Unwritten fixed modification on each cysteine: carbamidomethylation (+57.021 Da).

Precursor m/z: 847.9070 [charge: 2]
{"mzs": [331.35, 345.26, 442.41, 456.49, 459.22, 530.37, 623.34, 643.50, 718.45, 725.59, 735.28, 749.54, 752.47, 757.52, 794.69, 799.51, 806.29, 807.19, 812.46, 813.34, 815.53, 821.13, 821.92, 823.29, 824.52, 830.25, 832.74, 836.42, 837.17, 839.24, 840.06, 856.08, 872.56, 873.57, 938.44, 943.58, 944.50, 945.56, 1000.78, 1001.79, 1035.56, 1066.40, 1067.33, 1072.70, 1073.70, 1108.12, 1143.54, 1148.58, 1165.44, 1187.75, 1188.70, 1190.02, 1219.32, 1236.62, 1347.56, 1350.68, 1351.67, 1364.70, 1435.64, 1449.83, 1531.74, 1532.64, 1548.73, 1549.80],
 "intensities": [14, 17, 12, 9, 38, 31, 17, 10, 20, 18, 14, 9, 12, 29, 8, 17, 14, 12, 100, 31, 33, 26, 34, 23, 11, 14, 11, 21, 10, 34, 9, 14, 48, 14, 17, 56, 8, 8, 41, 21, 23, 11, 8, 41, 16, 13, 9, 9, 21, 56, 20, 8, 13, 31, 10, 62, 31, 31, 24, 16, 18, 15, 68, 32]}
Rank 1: MNVYDEAN(+0.98)NLAQALK
Probability correct: 98%
Mods: deamidation on N8
Elemental formula: C72H115N19O26S
Calculated mass: 1693.7981 Da
Error: +0.8 ppm
Share of listed intensity explained: 63%
Backbone bonds with an ion: 13 of 14
Neutral mass: 1693.799 Da
What each peak is: 331.35 = y3, 459.22 = y4, 530.37 = y5, 643.50 = y6, 757.52 = y7, 872.56 = y8, 943.58 = y9, 1072.70 = y10, 1187.75 = y11, 1350.68 = y12, 1449.83 = y13, 725.59 = y13^2, 345.26 = b3, 623.34 = b5, 752.47 = b6, 823.29 = b7, 938.44 = b8, 1165.44 = b10, 1236.62 = b11, 1364.70 = b12, 1435.64 = b13, 1548.73 = b14, 442.41 = y4-17, 735.28 = b6-17, 806.29 = b7-17, 1148.58 = b10-17, 1347.56 = b12-17, 1531.74 = b14-17, 839.24 = p-18^2, 873.57 = y8 isotope, 944.50 = y9 isotope, 1073.70 = y10 isotope, 1188.70 = y11 isotope, 1351.67 = y12 isotope, 1532.64 = b14-17 isotope, 1549.80 = b14 isotope

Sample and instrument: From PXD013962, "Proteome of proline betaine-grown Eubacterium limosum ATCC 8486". Organism: Eubacterium limosum. Recorded for this sample: strain: ATCC 8486; material: cells; medium: defined medium with 50 mM proline betaine; treatment: growth substrate proline betaine. Protease used: trypsin. Instrument | Orbitrap Fusion. Expect fragment mass errors of up to 0.5 m/z.